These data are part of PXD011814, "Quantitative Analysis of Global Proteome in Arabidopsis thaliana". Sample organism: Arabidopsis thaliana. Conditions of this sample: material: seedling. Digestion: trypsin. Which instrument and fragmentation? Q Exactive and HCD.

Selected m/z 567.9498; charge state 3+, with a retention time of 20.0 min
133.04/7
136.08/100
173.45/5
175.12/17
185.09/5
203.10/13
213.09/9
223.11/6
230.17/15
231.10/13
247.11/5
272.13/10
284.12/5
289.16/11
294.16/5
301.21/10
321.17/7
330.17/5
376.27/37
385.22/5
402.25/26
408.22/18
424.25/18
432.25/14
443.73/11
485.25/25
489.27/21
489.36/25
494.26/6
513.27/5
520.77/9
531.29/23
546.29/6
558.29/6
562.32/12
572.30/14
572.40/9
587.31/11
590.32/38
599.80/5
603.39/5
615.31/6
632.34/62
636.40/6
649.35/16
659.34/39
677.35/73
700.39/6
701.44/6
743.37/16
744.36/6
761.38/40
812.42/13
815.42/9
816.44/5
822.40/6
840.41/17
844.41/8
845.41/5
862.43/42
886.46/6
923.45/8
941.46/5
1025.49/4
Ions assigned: y1 at 175.12 | y2 at 289.16 | y3 at 402.25 | y4 at 531.29 | y5 at 632.34 | y6 at 761.38 | y7 at 862.43 | y8 at 1025.49 | b1 at 301.21 | b2 at 432.25 | b3 at 489.27 | b4 at 590.32 | b5 at 677.35 | b6 at 840.41 | b7 at 941.46 | y2-NH3 at 272.13 | y3-NH3 at 385.22 | y4-H2O at 513.27 | y5-NH3 at 615.31 | y6-H2O at 743.37 | y7-H2O at 844.41 | y7-NH3 at 845.41 | b4-H2O at 572.30 | b5-H2O at 659.34 | b6-H2O at 822.40 | b7-H2O at 923.45 | a4 at 562.32 | a5 at 649.35 | a6 at 812.42 | internal-TE-CO at 203.10 | internal-TE-H2O at 213.09 | internal-TE at 231.10 | imm Y at 136.08 | tag ion at 230.17
Rank 1: (+229.16)-AMGTSYTETELNR [99%]
Mods: a TMT 6/10/11-plex tag on the N-terminus
Elemental formula: C68[13C]4H117N18[15N]O26S
Cleavages seen: 12 of 12
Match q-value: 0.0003
From protein: Probable calcium-binding protein CML27 (CML27, Q9LE22)
Taxon: Arabidopsis thaliana
Observed mass: 1700.828 Da